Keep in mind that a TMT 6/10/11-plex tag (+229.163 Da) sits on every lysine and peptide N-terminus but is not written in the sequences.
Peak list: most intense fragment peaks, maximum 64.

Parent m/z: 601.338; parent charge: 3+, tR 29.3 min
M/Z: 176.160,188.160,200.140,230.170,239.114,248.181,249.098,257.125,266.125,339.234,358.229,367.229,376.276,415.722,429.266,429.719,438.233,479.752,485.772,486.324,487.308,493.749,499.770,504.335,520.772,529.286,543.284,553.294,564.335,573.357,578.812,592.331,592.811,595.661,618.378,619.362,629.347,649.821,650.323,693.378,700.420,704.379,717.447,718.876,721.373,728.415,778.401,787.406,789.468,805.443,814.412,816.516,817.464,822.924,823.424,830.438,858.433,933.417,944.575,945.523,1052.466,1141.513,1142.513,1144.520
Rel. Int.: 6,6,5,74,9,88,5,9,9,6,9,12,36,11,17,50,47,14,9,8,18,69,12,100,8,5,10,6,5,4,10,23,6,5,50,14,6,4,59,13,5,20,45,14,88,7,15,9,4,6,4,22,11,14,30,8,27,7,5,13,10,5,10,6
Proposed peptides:
1) QAYEHQVVNQK (confidence 99%)
Chemical formula: C74[13C]8H130N20[15N]2O23 | Monoisotopic mass: 1800.9888 Da | Matched intensity: 56% | Bond coverage: 10 of 10 | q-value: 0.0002 | Precursor neutral mass: 1800.992 Da
Matched peaks:
504.335 → y2+
721.373 → b4+
230.170 → intact tag
493.749 → b6++
429.719 → b5++
618.378 → y3+
717.447 → y4+
376.276 → y1+
858.433 → b5+
592.331 → b3+
816.516 → y5+
487.308 → y2-NH3+
429.266 → b2+
693.378 → a4+
543.284 → b7++
358.229 → b1+
266.125 → HQ internal
830.438 → a5+
486.324 → y2-H2O+
944.575 → y6+
564.335 → a3+
595.661 → precursor-NH3+++
700.420 → y4-NH3+

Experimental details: The sample analysed here came from Drosophila melanogaster. Digestion was done with trypsin. Acquisition details: instrument Orbitrap Fusion, fragmentation HCD.